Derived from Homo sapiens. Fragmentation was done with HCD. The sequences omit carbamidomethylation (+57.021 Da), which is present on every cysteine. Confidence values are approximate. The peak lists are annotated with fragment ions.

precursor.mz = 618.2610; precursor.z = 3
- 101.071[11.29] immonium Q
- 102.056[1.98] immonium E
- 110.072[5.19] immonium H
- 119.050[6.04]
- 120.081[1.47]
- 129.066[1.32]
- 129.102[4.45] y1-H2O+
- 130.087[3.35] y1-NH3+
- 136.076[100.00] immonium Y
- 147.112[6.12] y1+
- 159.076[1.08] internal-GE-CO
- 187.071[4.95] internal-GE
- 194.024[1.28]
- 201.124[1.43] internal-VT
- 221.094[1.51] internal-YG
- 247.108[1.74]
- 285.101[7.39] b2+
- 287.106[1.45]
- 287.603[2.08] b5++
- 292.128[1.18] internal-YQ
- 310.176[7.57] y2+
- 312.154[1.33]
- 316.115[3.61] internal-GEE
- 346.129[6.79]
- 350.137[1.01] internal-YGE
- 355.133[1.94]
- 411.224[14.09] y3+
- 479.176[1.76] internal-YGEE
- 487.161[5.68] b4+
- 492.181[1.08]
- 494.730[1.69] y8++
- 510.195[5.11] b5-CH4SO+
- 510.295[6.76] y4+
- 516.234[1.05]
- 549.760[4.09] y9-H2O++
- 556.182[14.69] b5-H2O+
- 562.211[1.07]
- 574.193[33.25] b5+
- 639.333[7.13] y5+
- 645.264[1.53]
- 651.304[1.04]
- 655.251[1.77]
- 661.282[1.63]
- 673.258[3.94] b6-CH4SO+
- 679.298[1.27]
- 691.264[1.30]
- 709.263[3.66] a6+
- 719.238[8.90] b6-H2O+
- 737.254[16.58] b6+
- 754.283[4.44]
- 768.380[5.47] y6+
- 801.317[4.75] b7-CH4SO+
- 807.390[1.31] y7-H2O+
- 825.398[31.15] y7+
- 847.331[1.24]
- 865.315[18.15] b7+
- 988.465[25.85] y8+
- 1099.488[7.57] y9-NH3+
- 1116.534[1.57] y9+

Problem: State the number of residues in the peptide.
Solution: A total of 15 residues.

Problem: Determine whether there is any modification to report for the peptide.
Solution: Yes; oxidation on M2.

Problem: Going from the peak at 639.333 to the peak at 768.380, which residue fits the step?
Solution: Difference 129.047, in line with glutamate (E) (residue mass 129.043).

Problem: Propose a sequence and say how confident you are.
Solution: HM[+15.9949]SDSYQYGEEVTYK
Confidence: 99%

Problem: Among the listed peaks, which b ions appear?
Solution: b2, b4, b5, b6 and b7.

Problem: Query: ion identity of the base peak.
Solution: The ion immonium Y accounts for m/z 136.076: the immonium ion of tyrosine.